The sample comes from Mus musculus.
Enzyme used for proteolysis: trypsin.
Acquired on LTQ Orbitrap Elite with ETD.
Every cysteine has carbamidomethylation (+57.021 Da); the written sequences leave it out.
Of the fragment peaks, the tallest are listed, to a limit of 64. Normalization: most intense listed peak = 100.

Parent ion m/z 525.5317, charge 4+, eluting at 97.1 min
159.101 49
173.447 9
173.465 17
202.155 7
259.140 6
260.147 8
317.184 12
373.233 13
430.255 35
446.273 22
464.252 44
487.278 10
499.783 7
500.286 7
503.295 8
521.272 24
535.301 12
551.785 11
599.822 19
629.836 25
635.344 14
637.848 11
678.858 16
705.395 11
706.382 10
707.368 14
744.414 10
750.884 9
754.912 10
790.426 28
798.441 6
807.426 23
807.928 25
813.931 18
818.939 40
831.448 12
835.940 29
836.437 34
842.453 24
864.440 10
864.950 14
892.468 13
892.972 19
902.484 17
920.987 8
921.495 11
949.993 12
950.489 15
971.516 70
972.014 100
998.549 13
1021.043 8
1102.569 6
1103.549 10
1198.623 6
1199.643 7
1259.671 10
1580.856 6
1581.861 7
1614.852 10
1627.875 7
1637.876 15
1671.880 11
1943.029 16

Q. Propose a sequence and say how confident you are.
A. LADFGALHRAEASGSLGGLTR
Assignment confidence: almost certain, 99%
Runners-up: none

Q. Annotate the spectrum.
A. 972.014: c20++ M+1, 971.516: c20++, 159.101: z1, 464.252: c4, 818.939: z17++, 430.255: z4, 836.437: c17++ M+1, 835.940: c17++, 790.426: z16++, 629.836: z13++, 807.928: c16++ M+1, 521.272: c5, 842.453: c8, 807.426: c16++, 446.273: y4, 599.822: c11++, 892.972: z18++ M+1, 902.484: z10, 678.858: c13++, 950.489: z19++ M+1, 1637.876: z17+H, 707.368: c14++, 864.950: c18++ M+1, 635.344: c12++, 373.233: z3, 998.549: c9, 892.468: z18++, 317.184: c3, 535.301: c10++, 949.993: z19++, 831.448: z9, 705.395: c7, 921.495: c19++ M+1, 551.785: z12++, 487.278: z5, 1259.671: z13+H, 744.414: z8, 754.912: z15++, 864.440: c18++, 750.884: c15++, 920.987: c19++, 260.147: z2, 503.295: y5, 202.155: c2, 500.286: c9++ M+1, 1581.861: z16+H M+1, 499.783: c9++, 1102.569: z12, 1198.623: c11, 1580.856: z16+H

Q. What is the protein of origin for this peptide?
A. Threonine--tRNA ligase, mitochondrial (Tars2, Q3UQ84), residues 435 to 455.